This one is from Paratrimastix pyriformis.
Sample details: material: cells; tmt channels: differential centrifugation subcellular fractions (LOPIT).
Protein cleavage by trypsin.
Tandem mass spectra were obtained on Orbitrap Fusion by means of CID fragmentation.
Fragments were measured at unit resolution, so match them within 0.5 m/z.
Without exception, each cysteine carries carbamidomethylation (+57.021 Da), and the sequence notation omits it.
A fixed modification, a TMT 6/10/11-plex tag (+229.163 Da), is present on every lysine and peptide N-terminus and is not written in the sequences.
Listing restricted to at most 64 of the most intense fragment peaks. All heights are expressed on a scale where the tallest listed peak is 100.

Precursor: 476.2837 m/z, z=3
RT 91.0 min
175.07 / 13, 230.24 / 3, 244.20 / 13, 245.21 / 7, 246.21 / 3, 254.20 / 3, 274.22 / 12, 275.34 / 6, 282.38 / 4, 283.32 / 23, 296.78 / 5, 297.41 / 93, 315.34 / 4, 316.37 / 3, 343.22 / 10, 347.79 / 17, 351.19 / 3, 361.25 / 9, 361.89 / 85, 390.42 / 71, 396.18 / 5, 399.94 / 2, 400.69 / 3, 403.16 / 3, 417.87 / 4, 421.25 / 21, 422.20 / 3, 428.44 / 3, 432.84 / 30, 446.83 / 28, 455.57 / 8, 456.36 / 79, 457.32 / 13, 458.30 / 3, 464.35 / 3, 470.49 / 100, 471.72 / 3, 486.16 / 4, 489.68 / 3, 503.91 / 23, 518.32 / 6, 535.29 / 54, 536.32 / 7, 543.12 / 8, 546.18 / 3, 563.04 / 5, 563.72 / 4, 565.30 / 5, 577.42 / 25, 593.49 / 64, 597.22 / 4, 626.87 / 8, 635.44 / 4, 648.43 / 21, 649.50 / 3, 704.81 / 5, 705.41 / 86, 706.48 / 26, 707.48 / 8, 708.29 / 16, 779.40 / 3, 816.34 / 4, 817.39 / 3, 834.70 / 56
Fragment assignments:
175.07: y1
274.22: y2
297.41: b3++
315.34: a1
343.22: b1
361.89: b4++
390.42: b5++
417.87: y7++
421.25: y3
422.20: y3 isotope
428.44: a2
446.83: b6++
456.36: b2
457.32: b2 isotope
470.49: parent-H2O+++
503.91: b7++
518.32: y4-NH3
535.29: y4
536.32: y4 isotope
577.42: b8++
593.49: b3
626.87: b9++
648.43: y5
649.50: y5 isotope
705.41: y6
706.48: y6 isotope
779.40: b5
Best hit: ILHEGLNFVR
Conf.: very high
Not ruled out: n/a
Molecular formula: C63[13C]4H108N17[15N]O16; Error: -0.2 ppm; Bond coverage: 9 of 9; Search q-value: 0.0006; Precursor neutral mass: 1425.829 Da; Stretches of unproven order: none